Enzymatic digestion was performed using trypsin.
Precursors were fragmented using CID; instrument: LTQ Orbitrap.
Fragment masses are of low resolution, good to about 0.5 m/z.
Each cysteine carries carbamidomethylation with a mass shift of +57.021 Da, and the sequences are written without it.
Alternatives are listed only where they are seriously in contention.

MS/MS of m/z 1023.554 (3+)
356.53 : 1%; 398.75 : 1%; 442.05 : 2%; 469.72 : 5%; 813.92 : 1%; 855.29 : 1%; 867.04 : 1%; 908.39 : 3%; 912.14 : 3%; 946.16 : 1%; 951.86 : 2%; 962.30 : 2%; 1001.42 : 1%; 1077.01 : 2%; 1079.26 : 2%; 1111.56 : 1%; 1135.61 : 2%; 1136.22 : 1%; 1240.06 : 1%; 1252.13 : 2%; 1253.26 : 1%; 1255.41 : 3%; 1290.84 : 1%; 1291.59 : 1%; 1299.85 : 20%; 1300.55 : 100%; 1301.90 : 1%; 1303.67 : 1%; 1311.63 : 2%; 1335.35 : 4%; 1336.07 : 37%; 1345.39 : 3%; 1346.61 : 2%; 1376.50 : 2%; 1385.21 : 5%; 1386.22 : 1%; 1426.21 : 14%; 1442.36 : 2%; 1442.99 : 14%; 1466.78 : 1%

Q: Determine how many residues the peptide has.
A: A total of 29 residues.

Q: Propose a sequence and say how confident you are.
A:
* LADVAPTMLDLLNVEKPAEMTGESLIVKA | 0.99

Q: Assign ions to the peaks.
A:
m/z 1300.55: y24^2
m/z 1336.07: y25^2
m/z 1442.99: y27^2
m/z 1426.21: b27^2
m/z 1385.21: y26^2
m/z 1345.39: y13
m/z 908.39: y17^2
m/z 912.14: b9
m/z 1079.26: y20^2

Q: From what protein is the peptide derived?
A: 2,3-bisphosphoglycerate-independent phosphoglycerate mutase (gpmI, A0A2T5IN72), residues 482 to 510.

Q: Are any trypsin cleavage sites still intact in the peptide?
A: Missed cleavages: 1; C-terminal to K28.

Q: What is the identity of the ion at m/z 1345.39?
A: m/z 1345.39 is y13: the last 13 residues (PAEMTGESLIVKA), charge 1+.